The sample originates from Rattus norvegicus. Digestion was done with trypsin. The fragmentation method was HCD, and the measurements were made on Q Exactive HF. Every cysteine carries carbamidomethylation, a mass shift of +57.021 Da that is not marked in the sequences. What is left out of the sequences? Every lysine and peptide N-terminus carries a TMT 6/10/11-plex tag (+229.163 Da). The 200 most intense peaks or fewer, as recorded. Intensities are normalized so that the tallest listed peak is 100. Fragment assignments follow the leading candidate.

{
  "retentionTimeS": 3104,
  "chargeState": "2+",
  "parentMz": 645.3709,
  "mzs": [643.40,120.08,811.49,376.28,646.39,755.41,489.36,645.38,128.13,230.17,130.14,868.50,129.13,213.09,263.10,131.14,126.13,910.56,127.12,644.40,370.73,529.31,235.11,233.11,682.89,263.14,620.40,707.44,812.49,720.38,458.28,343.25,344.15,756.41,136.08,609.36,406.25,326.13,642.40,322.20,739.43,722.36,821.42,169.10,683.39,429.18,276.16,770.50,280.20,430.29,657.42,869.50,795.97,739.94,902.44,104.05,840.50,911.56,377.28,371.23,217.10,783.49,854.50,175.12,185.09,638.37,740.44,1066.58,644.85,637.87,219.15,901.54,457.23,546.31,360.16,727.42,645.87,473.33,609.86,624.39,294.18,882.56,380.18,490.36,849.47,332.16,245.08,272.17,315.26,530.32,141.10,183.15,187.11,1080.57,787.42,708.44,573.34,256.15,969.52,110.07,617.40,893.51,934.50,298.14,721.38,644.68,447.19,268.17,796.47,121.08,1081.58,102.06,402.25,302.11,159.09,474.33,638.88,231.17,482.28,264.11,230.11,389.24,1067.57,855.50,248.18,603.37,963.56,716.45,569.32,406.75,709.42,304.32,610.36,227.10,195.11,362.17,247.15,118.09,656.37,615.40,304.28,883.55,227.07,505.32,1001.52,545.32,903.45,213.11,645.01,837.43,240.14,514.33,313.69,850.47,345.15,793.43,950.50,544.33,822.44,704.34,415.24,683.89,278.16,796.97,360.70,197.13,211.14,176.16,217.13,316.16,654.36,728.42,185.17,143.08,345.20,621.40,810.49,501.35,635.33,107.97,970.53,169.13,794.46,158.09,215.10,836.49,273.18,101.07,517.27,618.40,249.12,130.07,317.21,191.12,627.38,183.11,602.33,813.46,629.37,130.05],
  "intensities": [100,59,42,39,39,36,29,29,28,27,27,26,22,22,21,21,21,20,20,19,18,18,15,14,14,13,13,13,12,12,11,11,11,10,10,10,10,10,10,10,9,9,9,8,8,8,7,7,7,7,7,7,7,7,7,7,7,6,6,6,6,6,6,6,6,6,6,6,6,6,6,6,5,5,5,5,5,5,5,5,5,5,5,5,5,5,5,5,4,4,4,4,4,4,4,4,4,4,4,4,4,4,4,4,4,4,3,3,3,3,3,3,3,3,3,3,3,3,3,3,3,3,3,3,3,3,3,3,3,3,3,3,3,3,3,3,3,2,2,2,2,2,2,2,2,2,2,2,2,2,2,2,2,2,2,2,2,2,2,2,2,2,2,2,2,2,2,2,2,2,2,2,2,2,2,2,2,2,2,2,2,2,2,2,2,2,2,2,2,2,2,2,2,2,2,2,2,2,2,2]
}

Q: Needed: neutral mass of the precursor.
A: The m/z less the proton mass (1.00728), all multiplied by 2, is 1288.727 Da.

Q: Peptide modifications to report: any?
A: No modification to report.

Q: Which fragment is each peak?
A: {"118.09": "y1 +V", "233.11": "y2 +D", "380.18": "y3 +F", "343.25": "b1 +L", "430.29": "b2 +S", "643.40": "b4 +VN", "811.49": "b6 +PA", "910.56": "b7 +V", "215.10": "y2-H2O", "362.17": "y3-H2O", "794.46": "b6-NH3", "315.26": "a1", "615.40": "a4", "783.49": "a6", "882.56": "a7", "268.17": "internal PAV", "120.08": "imm. F", "230.17": "cleaved tag", "126.13": "reporter ion", "127.12": "reporter ion", "128.13": "reporter ion", "129.13": "reporter ion", "130.14": "reporter ion", "131.14": "reporter ion", "121.08": "imm. F+i", "231.17": "cleaved tag+i", "644.40": "b4+i", "812.49": "b6+i", "883.55": "a7+i", "911.56": "b7+i"}

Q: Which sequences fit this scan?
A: LSVNPAVFDV
Match confidence: very high, 99%
Other contenders: n/a
Probable second peptide in the scan: LDAPELPDFSMLK, charge 3, m/z 645.36; its peaks: y1 376.28, b2 458.28, y2 489.36, y3 620.40, b5 755.41, y5 854.50, b6 868.50, y6 969.52, y7 1066.58, b8 1080.57